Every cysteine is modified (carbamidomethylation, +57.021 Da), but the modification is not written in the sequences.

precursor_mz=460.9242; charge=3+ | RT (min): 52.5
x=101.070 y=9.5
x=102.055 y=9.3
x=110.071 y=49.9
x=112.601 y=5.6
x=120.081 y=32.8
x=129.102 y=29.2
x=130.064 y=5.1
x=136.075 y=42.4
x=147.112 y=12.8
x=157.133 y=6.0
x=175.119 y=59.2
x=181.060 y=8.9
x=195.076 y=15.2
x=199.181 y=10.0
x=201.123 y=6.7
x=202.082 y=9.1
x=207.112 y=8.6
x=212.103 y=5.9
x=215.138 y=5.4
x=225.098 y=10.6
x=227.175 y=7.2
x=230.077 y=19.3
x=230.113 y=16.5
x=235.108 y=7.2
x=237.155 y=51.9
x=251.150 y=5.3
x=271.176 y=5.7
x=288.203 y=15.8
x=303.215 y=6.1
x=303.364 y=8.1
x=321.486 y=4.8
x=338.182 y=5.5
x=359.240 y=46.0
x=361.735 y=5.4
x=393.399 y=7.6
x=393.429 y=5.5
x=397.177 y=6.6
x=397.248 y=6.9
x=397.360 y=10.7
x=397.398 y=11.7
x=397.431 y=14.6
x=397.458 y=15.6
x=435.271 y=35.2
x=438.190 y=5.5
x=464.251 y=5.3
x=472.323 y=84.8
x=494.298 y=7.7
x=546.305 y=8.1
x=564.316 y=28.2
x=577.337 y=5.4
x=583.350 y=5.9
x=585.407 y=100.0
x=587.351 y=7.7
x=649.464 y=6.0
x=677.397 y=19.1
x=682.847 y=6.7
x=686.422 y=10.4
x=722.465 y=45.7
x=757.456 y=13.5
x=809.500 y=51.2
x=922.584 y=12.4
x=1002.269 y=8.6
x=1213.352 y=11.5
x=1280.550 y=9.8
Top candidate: TQNDLSHLIALR
Reliability: 99%
Monoisotopic mass: 1379.7521 Da
Mass error: -1.0 ppm
Intensity explained: 55%
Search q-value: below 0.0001
Species: Schistosoma mansoni
Neutral mass: 1379.751 Da
Fragment ions:
175.119,y1 +R
288.203,y2 +L
359.240,y3 +A
472.323,y4 +I
585.407,y5 +L
722.465,y6 +H
361.735,y6²⁺
809.500,y7 +S
922.584,y8 +L
230.113,b2 +TQ
271.176,y2-NH3
212.103,b2-H2O
199.181,int LI-CO
201.123,int LS
202.082,int ND-CO
225.098,int SH
227.175,int LI
230.077,int ND
251.150,int HL
338.182,int LSH
435.271,int HLIA
101.070,immonium Q
110.071,immonium H

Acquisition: Source organism: Schistosoma mansoni. Sample details: material: esophageal fragment of adult worm; time: adult, 45 days after mouse infection. Protein digestion was performed with trypsin. Instrument used: Q Exactive HF.